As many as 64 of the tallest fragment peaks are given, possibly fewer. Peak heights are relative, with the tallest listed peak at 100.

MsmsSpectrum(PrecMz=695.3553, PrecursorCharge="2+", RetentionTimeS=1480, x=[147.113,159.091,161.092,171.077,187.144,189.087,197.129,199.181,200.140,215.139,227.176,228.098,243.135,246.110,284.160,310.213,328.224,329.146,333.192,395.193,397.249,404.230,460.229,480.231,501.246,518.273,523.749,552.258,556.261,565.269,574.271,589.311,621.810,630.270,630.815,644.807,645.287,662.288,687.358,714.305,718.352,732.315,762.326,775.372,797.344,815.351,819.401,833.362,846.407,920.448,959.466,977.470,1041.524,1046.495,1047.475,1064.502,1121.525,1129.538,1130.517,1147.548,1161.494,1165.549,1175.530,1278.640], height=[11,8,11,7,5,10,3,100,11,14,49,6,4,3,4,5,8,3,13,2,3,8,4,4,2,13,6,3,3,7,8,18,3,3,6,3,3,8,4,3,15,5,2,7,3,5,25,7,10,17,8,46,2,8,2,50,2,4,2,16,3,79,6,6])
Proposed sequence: EISTLALSDGNNR [90%]
PTMs: none | Monoisotopic mass: 1388.6896 Da | Matched intensity: 7% | Bond coverage: 5 of 12 | Order not shown by the fragments: E1-I2, S3-L5, S8-D9, G10-R13
What each peak is: 215.139 (a2) | 243.135 (b2) | 460.229 (y4) | 662.288 (y6) | 775.372 (y7) | 846.407 (y8)

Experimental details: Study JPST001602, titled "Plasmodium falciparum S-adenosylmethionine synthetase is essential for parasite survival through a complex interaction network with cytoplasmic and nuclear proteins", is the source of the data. Experimental condition: organism: Plasmodium falciparum; strain: NF54; extract: streptavidin pull-down of biotinylated proteins; method: nanoLC-MS/MS Orbitrap Exploris 480 DDA positive mode. The digest was prepared with trypsin. The spectra were recorded with HCD fragmentation.